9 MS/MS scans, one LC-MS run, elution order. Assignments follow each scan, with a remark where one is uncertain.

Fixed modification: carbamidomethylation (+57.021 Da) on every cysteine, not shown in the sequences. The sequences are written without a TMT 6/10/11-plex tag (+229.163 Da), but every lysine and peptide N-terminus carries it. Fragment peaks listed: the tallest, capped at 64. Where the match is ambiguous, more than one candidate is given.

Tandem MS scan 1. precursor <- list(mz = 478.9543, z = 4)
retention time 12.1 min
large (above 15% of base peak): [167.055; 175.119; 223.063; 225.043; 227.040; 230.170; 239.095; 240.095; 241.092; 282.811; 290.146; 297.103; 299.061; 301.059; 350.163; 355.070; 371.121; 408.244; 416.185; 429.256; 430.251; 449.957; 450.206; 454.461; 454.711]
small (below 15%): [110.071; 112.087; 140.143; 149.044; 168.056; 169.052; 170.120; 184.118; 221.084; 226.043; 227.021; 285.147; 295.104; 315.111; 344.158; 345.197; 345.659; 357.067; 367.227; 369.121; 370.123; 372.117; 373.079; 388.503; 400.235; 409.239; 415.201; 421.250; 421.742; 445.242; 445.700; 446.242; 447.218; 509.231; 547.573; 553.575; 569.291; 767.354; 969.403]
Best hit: HSDTDS(+79.97)DRREDDR
Probability: 0.45
Also possible: HSDT(+79.97)DSDRREDDR, probability 0.40; HS(+79.97)DTDSDRREDDR, probability 0.10
These differ only in where the modification sits.
Species: Mus musculus
Ions assigned (best match): 175.119 [y1], 290.146 [y2], 345.659 [y5++], 282.811 [y6+++], 367.227 [b1], 184.118 [b1++], 569.291 [b3], 285.147 [b3++], 415.201 [y6-NH3++], 767.354 [b5-H2O], 969.403 [b7-H3PO4], 454.461 [parent-H3PO4++++], 110.071 [imm H], 112.087 [imm R-NH3], 230.170 [tag ion], 454.711 [parent-H3PO4++++ M+1]

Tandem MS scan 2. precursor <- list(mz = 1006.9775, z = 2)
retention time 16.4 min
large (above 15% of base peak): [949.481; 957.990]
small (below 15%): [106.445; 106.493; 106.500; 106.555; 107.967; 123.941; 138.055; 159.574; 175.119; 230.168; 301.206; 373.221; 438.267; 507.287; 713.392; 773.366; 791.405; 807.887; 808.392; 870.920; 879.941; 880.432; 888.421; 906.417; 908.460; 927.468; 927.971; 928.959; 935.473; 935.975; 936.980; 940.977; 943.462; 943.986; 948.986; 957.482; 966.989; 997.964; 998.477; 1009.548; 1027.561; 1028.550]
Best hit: AHS(+79.97)HEDASRPAATPTR
Probability: 0.65
Also possible: AHSHEDAS(+79.97)RPAATPTR, probability 0.25
These differ only in where the modification sits.
Species: Mus musculus
Ions assigned (best match): 175.119 [y1], 373.221 [y3], 713.392 [y7], 1027.561 [y10], 301.206 [b1], 438.267 [b2], 1009.548 [y10-H2O], 807.887 [y15-H3PO4++], 507.287 [b3-H3PO4], 888.421 [b6-H3PO4], 870.920 [b15-H3PO4++], 957.990 [parent-H3PO4++], 997.964 [parent-H2O++], 998.477 [parent-NH3++], 230.168 [tag ion], 808.392 [y15-H3PO4++ M+1]

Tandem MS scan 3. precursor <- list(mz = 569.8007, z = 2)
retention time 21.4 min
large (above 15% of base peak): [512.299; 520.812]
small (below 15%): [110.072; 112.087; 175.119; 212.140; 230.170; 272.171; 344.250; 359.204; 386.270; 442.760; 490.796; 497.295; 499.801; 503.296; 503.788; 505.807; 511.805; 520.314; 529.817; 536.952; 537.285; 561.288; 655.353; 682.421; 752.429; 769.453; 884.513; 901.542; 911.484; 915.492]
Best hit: RLNS(+79.97)SPR
Probability: 0.90
Also possible: RLNSS(+79.97)PR, probability 0.05
These differ only in where the modification sits.
Species: Mus musculus
Ions assigned (best match): 175.119 [y1], 272.171 [y2], 359.204 [y3], 386.270 [b1], 655.353 [y6-H3PO4], 682.421 [b4-H3PO4], 769.453 [b5-H3PO4], 520.812 [parent-H3PO4++], 561.288 [parent-NH3++], 112.087 [imm R-NH3], 230.170 [tag ion]

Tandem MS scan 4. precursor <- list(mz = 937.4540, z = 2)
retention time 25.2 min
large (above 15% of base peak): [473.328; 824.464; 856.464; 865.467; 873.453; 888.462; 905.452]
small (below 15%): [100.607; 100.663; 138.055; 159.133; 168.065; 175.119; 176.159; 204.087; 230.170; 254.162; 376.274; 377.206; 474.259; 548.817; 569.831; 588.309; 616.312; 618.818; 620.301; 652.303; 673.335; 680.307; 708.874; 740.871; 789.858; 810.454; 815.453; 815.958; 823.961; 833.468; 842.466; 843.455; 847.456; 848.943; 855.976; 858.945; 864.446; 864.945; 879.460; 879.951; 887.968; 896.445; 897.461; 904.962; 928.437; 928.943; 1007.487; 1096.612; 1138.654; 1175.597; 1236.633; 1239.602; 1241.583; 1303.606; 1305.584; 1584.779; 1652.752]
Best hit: M(+15.99)SSEGPPRM(+15.99)S(+79.97)PK
Probability: 0.90
Species: Mus musculus
Ions assigned: 376.274 [y1], 473.328 [y2], 377.206 [b1], 680.307 [b4], 879.460 [y5-CH4SO], 1096.612 [y8-H3PO4], 548.817 [y8-H3PO4++], 616.312 [b4-CH4SO], 673.335 [b5-CH4SO], 1303.606 [b10-H3PO4], 652.303 [b10-H3PO4++], 888.462 [parent-H3PO4++], 905.452 [parent-CH4SO++], 928.437 [parent-H2O++], 928.943 [parent-NH3++], 230.170 [tag ion]

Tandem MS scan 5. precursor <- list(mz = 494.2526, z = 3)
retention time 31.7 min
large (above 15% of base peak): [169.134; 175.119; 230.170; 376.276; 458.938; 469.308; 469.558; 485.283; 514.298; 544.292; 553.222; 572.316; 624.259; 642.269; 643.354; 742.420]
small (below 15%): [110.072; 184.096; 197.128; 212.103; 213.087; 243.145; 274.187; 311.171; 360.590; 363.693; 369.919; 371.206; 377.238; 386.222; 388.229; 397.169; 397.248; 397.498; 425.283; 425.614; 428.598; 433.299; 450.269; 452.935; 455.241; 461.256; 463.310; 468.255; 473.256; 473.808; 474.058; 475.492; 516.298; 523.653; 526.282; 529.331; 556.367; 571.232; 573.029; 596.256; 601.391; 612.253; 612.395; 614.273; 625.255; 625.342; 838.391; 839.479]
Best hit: S(+79.97)SSAPVASPNVR
Probability: 0.85
Also possible: SS(+79.97)SAPVASPNVR, probability 0.15
These differ only in where the modification sits.
Ions assigned (best match): 175.119 [y1], 274.187 [y2], 388.229 [y3], 485.283 [y4], 243.145 [y4++], 572.316 [y5], 643.354 [y6], 742.420 [y7], 839.479 [y8], 397.169 [b1], 571.232 [b3], 642.269 [b4], 838.391 [b6], 371.206 [y3-NH3], 468.255 [y4-NH3], 625.342 [y6-H2O], 386.222 [b2-H3PO4], 473.256 [b3-H3PO4], 553.222 [b3-H2O], 544.292 [b4-H3PO4], 624.259 [b4-H2O], 614.273 [a4], 169.134 [internal PV-CO], 197.128 [internal PV], 212.103 [internal PN], 311.171 [internal PNV], 230.170 [tag ion]

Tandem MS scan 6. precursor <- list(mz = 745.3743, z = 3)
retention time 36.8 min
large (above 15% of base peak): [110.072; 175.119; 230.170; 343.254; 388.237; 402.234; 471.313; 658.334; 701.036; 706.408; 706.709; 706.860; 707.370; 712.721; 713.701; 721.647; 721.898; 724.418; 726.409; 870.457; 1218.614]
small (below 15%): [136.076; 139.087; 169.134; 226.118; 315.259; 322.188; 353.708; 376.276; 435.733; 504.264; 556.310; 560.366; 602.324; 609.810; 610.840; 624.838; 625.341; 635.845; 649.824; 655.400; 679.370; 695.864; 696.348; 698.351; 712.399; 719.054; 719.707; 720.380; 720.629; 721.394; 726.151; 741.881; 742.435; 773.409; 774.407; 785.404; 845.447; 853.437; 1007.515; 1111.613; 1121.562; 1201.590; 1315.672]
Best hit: IQPSS(+79.97)PPPNHPSNHLFR
Probability: 0.98
Species: Mus musculus
Ions assigned: 175.119 [y1], 322.188 [y2], 773.409 [y6], 870.457 [y7], 435.733 [y7++], 1007.515 [y8], 504.264 [y8++], 1121.562 [y9], 1218.614 [y10], 609.810 [y10++], 1315.672 [y11], 658.334 [y11++], 706.860 [y12++], 343.254 [b1], 471.313 [b2], 655.400 [b4], 853.437 [y7-NH3], 1201.590 [y10-NH3], 649.824 [y11-NH3++], 698.351 [y12-NH3++], 724.418 [b5-H3PO4], 315.259 [a1], 712.721 [parent-H3PO4+++], 226.118 [internal QP], 696.348 [internal PSNHLF], 110.072 [imm H], 230.170 [tag ion]

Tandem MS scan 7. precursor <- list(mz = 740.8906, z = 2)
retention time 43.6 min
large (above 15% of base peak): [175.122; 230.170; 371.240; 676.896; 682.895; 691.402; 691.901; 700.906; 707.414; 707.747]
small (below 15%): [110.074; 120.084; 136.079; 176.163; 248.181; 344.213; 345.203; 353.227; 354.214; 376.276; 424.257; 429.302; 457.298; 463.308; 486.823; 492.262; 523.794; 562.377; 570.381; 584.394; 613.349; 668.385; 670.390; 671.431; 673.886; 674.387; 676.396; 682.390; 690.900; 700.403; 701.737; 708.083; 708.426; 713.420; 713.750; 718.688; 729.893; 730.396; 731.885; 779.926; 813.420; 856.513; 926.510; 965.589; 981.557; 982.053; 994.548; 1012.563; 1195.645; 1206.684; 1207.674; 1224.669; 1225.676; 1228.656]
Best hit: NLLTANSS(+79.97)PVR
Probability: 0.90
Also possible: NLLTANS(+79.97)SPVR, probability 0.05
These differ only in where the modification sits.
Species: Mus musculus
Ions assigned (best match): 175.122 [y1], 371.240 [y3], 344.213 [b1], 457.298 [b2], 570.381 [b3], 671.431 [b4], 856.513 [b6], 354.214 [y3-NH3], 813.420 [y8-H3PO4], 926.510 [b7-NH3], 1012.563 [b8-H3PO4], 429.302 [a2], 691.901 [parent-H3PO4++], 731.885 [parent-H2O++], 230.170 [tag ion]

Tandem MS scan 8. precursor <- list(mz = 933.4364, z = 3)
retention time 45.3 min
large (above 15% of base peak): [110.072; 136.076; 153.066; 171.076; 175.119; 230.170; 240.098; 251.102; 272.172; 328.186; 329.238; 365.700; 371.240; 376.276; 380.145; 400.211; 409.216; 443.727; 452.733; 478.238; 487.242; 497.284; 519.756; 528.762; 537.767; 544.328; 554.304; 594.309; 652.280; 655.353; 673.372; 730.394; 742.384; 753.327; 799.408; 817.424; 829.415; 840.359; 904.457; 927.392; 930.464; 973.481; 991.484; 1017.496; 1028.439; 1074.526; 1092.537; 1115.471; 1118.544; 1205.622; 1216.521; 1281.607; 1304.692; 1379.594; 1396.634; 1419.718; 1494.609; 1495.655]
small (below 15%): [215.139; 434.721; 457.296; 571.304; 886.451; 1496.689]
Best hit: VAGSEGSSSTLVDYTSTSSTGGS(+79.97)PVR
Probability: 0.99
Species: Mus musculus
Ions assigned: 175.119 [y1], 371.240 [y3], 652.280 [y6], 753.327 [y7], 840.359 [y8], 927.392 [y9], 1028.439 [y10], 1115.471 [y11], 1216.521 [y12], 1379.594 [y13], 1494.609 [y14], 329.238 [b1], 457.296 [b3], 544.328 [b4], 673.372 [b5], 730.394 [b6], 817.424 [b7], 904.457 [b8], 991.484 [b9], 1092.537 [b10], 1205.622 [b11], 1304.692 [b12], 1419.718 [b13], 497.284 [y5-H3PO4], 554.304 [y6-H3PO4], 742.384 [y8-H3PO4], 829.415 [y9-H3PO4], 930.464 [y10-H3PO4], 1017.496 [y11-H3PO4], 1118.544 [y12-H3PO4], 1281.607 [y13-H3PO4], 1396.634 [y14-H3PO4], 799.408 [b7-H2O], 886.451 [b8-H2O], 973.481 [b9-H2O], 1074.526 [b10-H2O], 215.139 [internal TL], 328.186 [internal LVD], 380.145 [internal DYT], 136.076 [imm Y], 230.170 [tag ion]

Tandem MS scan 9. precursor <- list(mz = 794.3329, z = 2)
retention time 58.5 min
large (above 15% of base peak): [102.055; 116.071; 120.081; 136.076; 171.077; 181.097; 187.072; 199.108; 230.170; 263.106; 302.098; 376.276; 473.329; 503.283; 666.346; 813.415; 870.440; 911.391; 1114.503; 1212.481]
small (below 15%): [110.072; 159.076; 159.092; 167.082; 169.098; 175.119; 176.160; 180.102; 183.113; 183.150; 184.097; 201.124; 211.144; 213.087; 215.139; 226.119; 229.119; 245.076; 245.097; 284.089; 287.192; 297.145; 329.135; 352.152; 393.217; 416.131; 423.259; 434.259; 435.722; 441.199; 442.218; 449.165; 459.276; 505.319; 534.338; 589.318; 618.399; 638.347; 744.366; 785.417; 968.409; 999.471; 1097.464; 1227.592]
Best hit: GFS(+79.97)YFGEDLM(+15.99)P
Probability: 0.99
Species: Mus musculus
Ions assigned: 116.071 [y1], 263.106 [y2], 287.192 [b1], 434.259 [b2], 911.391 [b5], 968.409 [b6], 1097.464 [b7], 1212.481 [b8], 199.108 [y2-CH4SO], 245.097 [y2-H2O], 503.283 [b3-H3PO4], 666.346 [b4-H3PO4], 813.415 [b5-H3PO4], 870.440 [b6-H3PO4], 999.471 [b7-H3PO4], 1114.503 [b8-H3PO4], 1227.592 [b9-H3PO4], 159.076 [internal GE-CO], 187.072 [internal GE], 201.124 [internal DL-CO], 229.119 [internal DL], 245.076 [internal ED], 284.089 [internal GED-H2O], 302.098 [internal GED], 449.165 [internal FGED], 102.055 [imm E], 120.081 [imm F], 136.076 [imm Y], 230.170 [tag ion]

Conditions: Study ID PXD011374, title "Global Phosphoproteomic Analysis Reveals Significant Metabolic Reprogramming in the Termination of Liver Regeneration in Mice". The sample material stems from Mus musculus. Liver lysed in 8 M urea, reduced, alkylated and trypsin-digested. Peptides TMT-labelled and pooled, fractionated by high-pH reverse-phase HPLC into 12 fractions, IMAC phosphopeptide enrichment, then LC-MS/MS on a Q Exactive Plus. Recorded for this sample: material: liver; extract: phosphopeptides (IMAC enrichment). Protease for the digest: trypsin. Fragmentation was carried out by HCD, with Q Exactive Plus as the instrument.